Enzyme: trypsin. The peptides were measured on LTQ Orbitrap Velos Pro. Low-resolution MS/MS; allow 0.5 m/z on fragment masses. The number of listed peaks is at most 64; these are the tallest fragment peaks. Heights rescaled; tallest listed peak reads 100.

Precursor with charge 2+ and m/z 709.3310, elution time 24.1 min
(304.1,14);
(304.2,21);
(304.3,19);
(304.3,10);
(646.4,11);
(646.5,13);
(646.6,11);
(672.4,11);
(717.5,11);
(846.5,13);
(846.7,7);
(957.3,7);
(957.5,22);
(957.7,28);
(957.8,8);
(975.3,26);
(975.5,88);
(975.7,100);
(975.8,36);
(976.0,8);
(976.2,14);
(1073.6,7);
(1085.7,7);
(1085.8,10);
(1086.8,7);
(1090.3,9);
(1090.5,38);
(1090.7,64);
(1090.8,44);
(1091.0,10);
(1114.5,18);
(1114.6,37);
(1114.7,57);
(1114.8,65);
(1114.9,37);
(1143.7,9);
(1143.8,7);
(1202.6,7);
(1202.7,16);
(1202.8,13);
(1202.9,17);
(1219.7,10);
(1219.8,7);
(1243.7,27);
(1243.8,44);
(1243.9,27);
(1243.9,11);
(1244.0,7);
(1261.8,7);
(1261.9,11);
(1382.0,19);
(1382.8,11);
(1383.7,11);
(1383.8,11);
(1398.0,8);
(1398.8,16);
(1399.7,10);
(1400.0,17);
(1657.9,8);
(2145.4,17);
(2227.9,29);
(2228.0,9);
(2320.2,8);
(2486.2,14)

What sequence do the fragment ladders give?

The 2+ precursor ion, m/z 709.3310, has neutral mass 1416.647 Da.

y ions, from the C-terminus, starting at water plus a proton (19.018):
y2 304.2: +285.2 = possibly E + R, or V + W
y 717.5: +413.3 = a stretch that the mass alone does not identify
y 846.5: +129.0 = E
y 975.7: +129.2 = E
y 1090.7: +115.0 = D
y 1219.7: +129.0 = E
Difference between MH+ and the last y ion: 198.0 = possibly P + T, or V + V

Series: b; read from: N-terminus; start: a proton (1.007):
b 1114.8: +1113.8 = a stretch that the mass alone does not identify
b 1243.8: +129.0 = E
Taking water and the last b ion from MH+ leaves 155.8 = R

Reading, N- to C-terminus: <gap 198.0>EDEE<gap 413.3>ER (unresolved stretches are given as masses).

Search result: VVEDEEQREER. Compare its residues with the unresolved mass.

Gap 198.0 -> VV (198.137)
Gap 413.3 -> QRE (413.202)
Its calculated mass is 1416.648 Da, and the precursor gives 1416.647.

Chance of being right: 99%
Labelled peaks:
mz,ion
304.2,y2
717.5,y5
846.5,y6
957.5,y7-H2O or a8
975.7,y7
1073.6,y8-NH3
1090.7,y8
1114.8,b9
1202.7,y9-NH3
1219.7,y9
1243.8,b10